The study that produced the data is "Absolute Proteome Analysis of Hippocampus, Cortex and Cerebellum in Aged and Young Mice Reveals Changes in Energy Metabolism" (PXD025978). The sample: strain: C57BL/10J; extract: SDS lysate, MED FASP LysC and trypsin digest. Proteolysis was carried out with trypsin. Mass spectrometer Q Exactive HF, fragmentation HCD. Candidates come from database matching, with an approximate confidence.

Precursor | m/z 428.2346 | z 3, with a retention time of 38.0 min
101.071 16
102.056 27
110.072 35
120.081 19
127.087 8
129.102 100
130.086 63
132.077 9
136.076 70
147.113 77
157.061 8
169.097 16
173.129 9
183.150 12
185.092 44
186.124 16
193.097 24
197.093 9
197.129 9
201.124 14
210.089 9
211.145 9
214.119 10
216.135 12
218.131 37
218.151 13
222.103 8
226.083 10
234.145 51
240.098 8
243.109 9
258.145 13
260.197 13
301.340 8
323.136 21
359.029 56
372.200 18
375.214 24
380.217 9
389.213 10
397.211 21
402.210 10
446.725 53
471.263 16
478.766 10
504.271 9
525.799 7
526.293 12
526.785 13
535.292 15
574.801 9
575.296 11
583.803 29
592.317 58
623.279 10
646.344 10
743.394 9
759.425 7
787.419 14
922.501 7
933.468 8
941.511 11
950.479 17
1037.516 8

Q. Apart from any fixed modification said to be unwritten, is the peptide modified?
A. No, none to report.

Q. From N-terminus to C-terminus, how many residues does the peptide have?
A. Length: 10 residues.

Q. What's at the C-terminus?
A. Lysine, written K.

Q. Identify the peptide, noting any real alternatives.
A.
* VNQFRQLYSK, 99%

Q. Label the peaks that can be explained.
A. 147.11: y1, 234.15: y2, 397.21: y3, 941.51: y7, 471.26: y7²⁺, 535.29: y8²⁺, 592.32: y9²⁺, 214.12: b2, 129.10: y1-H2O, 130.09: y1-NH3, 216.14: y2-H2O, 389.21: y6-NH3²⁺, 526.29: y8-H2O²⁺, 526.79: y8-NH3²⁺, 583.80: y9-NH3²⁺, 197.09: b2-NH3, 186.12: a2, 101.07: imm. Q, 120.08: imm. F, 136.08: imm. Y

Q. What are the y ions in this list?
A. y1, y2, y3, y7, y8 and y9.

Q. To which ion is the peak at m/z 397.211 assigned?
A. The peak at m/z 397.211 is the ion y3, which here means the last 3 residues (YSK), charge 1+.

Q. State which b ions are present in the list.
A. b2.